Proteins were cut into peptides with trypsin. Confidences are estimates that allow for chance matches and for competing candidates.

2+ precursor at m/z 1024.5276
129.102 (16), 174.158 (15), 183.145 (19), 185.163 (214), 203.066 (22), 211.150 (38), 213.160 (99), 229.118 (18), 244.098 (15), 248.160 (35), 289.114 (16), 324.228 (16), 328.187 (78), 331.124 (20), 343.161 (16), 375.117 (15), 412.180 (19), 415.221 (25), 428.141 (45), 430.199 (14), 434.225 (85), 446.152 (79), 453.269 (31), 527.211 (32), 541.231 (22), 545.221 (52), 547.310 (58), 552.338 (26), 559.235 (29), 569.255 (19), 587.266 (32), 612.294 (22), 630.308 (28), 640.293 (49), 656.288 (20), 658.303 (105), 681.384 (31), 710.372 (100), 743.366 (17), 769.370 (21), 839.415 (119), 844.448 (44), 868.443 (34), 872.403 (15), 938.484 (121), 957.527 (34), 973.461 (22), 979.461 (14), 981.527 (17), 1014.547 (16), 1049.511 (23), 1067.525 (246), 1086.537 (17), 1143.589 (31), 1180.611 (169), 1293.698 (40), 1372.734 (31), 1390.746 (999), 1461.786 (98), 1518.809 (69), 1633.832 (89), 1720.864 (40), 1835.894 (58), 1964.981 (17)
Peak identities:
  248.16 y2
  434.23 y4
  547.31 y5
  710.37 y6
  839.42 y7
  938.48 y8
  1067.53 y9
  1180.61 y10
  1293.70 y11
  1390.75 y12
  1461.79 y13
  1518.81 y14
  1633.83 y15
  1720.86 y16
  1835.89 y17
  213.16 b2
  328.19 b3
  415.22 b4
  587.27 b6
  658.30 b7
  868.44 b9
  981.53 b10
  129.10 y1-H2O
  1049.51 y9-H2O
  1372.73 y12-H2O
  569.26 b6-H2O
  640.29 b7-H2O
  185.16 a2
  630.31 a7
  203.07 int DS
  229.12 int ID
  324.23 int PLI
  331.12 int SN(+0.98)GA
  375.12 int DSN(+0.98)G
  453.27 int PLIE
  552.34 int PLIEV
  681.38 int PLIEVE
Matches:
1) VIDSN(+0.98)GAPLIEVEYLGETK [99%]
Modifications: deamidation on N5; Calculated monoisotopic mass: 2047.0361 Da; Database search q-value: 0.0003; Residues the ladder does not order: V1-I2, G16-E17, T18-K19